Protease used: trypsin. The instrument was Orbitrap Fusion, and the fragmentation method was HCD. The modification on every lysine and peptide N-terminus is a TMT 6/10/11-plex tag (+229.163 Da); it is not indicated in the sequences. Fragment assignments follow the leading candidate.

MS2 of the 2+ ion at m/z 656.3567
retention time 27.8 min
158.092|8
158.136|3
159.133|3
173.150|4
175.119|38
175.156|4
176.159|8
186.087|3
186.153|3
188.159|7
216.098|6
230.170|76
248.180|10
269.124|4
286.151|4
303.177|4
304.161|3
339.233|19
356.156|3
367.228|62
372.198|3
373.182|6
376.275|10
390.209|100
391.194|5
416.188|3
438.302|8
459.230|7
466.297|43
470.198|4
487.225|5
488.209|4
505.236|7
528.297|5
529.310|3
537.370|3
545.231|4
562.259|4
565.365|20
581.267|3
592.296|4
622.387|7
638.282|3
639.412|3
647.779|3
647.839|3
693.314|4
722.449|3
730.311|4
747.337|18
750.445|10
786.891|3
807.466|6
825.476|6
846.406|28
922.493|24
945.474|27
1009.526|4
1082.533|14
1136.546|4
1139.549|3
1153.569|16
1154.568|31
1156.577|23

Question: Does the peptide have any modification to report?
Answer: No modifications to list.

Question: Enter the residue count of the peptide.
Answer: Residues: 10.

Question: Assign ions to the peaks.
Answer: 175.119 -> y1 | 303.177 -> y2 | 390.209 -> y3 | 505.236 -> y4 | 562.259 -> y5 | 747.337 -> y7 | 846.406 -> y8 | 945.474 -> y9 | 367.228 -> b1 | 466.297 -> b2 | 565.365 -> b3 | 622.387 -> b4 | 750.445 -> b5 | 807.466 -> b6 | 922.493 -> b7 | 1009.526 -> b8 | 158.092 -> y1-NH3 | 286.151 -> y2-NH3 | 372.198 -> y3-H2O | 373.182 -> y3-NH3 | 487.225 -> y4-H2O | 488.209 -> y4-NH3 | 545.231 -> y5-NH3 | 730.311 -> y7-NH3 | 339.233 -> a1 | 438.302 -> a2 | 537.370 -> a3 | 722.449 -> a5 | 647.839 -> prec-NH3^2+ | 186.087 -> GQ internal | 216.098 -> SQ internal | 230.170 -> tag ion

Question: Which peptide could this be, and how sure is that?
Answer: {"HVVGQGDSQR": "90%"}

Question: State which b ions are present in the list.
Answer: b1, b2, b3, b4, b5, b6, b7 and b8.

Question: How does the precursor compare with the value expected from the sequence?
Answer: m/z (calc) = 656.3520; error = +7.2 ppm.